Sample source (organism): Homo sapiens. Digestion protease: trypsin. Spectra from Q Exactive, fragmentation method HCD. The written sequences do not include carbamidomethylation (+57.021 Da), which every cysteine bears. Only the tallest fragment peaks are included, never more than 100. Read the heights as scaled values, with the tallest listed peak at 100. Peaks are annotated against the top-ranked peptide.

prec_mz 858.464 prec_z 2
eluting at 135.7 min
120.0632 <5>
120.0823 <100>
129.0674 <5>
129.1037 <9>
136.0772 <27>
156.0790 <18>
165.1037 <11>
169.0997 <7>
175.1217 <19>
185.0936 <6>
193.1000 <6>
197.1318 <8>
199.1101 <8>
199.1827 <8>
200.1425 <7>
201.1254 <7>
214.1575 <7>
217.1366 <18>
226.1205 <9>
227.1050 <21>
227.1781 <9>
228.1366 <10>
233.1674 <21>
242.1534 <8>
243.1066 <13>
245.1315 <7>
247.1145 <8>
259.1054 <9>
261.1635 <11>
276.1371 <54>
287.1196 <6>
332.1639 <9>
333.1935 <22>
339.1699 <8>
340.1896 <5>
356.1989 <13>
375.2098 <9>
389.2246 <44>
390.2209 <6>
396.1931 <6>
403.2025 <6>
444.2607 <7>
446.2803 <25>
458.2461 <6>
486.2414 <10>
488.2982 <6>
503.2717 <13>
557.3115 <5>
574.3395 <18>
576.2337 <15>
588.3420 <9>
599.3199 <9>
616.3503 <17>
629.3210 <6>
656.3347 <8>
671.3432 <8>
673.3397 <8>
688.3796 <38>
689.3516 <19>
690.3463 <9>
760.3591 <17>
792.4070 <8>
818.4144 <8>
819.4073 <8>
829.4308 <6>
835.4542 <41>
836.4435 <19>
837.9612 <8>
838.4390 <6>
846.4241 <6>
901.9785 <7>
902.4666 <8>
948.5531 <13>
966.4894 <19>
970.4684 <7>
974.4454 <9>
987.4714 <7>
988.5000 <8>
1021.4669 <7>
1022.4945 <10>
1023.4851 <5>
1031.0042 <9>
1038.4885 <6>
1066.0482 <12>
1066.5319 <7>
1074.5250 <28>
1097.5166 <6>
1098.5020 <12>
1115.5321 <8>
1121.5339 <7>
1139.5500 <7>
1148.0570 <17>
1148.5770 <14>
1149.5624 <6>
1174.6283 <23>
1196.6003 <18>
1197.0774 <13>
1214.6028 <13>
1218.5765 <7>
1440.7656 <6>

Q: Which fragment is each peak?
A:
156.0790	y1 +H
287.1196	y2 +M
576.2337	y5 +GTM
760.3591	y7 +AL
987.4714	y9 +QV
1115.5321	y10 +Q
1214.6028	y11 +V
1440.7656	y13 +LL
276.1371	b2 +FQ
389.2246	b3 +L
970.4684	y9-NH3
1097.5166	y10-H2O
1098.5020	y10-NH3
1196.6003	y11-H2O
259.1054	b2-NH3
242.1534	internal ALG
356.1989	internal VQQ
403.2025	internal LGTM
120.0823	imm(F)

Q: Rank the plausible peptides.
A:
1. FQLLVQQVALGTMMH (prob. 99%)

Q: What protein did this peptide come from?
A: Elongation factor Ts, mitochondrial (TSFM, P43897), residues 134 to 148.